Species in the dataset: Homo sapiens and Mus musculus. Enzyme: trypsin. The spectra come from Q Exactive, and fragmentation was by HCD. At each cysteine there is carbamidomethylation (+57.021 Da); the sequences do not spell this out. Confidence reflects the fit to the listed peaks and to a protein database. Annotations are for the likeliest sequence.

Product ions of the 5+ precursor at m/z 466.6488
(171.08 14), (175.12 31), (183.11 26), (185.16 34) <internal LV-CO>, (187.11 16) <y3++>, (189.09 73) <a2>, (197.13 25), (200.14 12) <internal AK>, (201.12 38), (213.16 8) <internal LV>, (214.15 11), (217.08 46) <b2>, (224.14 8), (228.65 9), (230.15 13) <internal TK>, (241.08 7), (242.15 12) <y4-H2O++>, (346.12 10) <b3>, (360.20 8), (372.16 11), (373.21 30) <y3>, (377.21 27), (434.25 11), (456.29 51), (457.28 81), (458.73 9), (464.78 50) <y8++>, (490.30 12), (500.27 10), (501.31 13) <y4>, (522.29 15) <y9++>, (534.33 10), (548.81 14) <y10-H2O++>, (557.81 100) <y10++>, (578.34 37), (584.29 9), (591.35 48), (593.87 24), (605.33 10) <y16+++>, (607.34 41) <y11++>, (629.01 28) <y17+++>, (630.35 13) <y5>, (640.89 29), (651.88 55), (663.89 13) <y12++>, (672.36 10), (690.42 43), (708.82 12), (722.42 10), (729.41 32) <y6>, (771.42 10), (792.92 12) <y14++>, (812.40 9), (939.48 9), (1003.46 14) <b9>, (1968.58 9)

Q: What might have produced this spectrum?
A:
* SEEVATKEELVADAKVEKPEK (0.99)

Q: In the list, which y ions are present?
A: y3, y4, y5, y6, y8, y9, y10, y11, y12, y14, y16 and y17.

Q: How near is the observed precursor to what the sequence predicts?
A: That is an error of +0.7 ppm, since the calculated m/z is 466.6485.